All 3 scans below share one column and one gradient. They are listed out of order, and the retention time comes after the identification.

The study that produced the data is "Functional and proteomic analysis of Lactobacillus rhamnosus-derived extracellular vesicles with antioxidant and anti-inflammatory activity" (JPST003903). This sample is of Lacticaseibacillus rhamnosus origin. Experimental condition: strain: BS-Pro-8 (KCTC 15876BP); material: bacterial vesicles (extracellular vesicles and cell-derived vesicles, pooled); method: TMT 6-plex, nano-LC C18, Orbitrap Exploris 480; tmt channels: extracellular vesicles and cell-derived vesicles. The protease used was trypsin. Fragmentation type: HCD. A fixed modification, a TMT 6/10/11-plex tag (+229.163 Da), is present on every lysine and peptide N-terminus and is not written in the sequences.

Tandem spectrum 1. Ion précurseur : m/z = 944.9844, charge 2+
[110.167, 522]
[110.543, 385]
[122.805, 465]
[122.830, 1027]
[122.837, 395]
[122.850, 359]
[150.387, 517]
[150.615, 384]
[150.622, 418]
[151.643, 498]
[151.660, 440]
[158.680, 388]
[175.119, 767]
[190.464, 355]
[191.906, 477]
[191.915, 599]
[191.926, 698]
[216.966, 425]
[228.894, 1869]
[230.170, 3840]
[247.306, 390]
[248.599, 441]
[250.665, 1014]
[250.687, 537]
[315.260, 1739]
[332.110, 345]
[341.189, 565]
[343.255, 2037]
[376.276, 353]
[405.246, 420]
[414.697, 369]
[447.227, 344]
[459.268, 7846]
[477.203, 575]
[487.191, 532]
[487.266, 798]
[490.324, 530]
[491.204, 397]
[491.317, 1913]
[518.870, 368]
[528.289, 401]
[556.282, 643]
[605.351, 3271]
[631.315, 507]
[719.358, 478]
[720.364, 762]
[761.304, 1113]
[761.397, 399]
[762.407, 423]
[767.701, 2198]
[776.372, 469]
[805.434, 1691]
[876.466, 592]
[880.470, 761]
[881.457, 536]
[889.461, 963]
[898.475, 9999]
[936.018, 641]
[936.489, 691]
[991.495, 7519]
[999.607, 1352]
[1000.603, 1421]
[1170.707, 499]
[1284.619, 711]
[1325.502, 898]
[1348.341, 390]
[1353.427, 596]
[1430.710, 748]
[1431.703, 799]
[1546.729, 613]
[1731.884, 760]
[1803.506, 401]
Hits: {"IFDAEADPGLGN[Deamidated]GGLGR": 0.99}
Matched peaks: y1 = 175.119, cleaved tag = 230.170, a1 = 315.260, b1 = 343.255, y5 = 459.268, b2 = 490.324, b3 = 605.351, y7 = 631.315, b5 = 805.434, b6 = 876.466, y10-NH3 = 881.457, y10 = 898.475, b7 = 991.495, y14 = 1284.619, b12 = 1430.710, b12 iso1 = 1431.703, y16 = 1546.729
RT: 123.1 min

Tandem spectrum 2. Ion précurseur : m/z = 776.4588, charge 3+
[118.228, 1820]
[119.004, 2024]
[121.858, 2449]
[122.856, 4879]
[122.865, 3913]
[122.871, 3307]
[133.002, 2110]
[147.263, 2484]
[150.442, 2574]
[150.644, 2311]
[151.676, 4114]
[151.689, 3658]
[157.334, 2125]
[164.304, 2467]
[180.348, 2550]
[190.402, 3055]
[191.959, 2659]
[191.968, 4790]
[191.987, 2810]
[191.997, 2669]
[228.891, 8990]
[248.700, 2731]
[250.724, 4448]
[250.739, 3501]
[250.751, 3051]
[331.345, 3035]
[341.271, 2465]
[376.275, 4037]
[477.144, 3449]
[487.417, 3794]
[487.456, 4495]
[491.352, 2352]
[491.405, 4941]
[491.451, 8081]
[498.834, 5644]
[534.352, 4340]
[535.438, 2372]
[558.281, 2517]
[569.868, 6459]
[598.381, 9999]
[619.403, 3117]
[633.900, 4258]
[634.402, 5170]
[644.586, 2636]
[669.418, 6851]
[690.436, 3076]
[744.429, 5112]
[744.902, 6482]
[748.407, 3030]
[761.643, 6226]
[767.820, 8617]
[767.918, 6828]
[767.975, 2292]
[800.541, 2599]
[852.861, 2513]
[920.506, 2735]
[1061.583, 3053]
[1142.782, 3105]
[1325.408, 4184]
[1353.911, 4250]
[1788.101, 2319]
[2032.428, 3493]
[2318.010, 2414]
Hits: {"KAAAPVAAGAAAGGDAAATK": 0.99}
Matched peaks: y1 = 376.275, b6++ = 498.834, b7++ = 534.352, b8++ = 569.868, b9++ = 598.381, y4 = 619.403, b10++ = 633.900, b10++ iso1 = 634.402, b11++ = 669.418, y5 = 690.436, b4 = 800.541, y10 = 1061.583
RT: 66.4 min

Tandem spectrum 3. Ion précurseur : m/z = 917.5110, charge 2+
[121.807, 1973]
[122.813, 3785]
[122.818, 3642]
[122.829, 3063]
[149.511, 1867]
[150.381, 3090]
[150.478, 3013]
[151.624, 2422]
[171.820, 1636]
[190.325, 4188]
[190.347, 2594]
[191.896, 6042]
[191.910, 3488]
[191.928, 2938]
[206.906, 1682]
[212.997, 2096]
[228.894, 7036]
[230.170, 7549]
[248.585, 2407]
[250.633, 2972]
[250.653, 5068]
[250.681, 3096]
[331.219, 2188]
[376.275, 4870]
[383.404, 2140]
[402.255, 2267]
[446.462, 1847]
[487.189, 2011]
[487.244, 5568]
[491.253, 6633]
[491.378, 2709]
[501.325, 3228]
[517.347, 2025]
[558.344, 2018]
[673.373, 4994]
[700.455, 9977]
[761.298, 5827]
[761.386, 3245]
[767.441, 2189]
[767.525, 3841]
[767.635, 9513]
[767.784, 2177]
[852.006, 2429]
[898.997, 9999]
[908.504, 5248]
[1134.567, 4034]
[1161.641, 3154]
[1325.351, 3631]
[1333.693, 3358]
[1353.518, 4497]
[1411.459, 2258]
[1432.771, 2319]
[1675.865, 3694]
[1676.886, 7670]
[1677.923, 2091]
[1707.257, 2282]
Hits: {"TAVGDEGGFAPNLK": 0.99}
Matched peaks: cleaved tag = 230.170, b1 = 331.219, y1 = 376.275, b2 = 402.255, b3 = 501.325, b4 = 558.344, b5 = 673.373, y4 = 700.455, prec-H2O++ = 908.504, b10 = 1134.567, y9 = 1161.641, y11 = 1333.693, y12 = 1432.771
RT: 98.1 min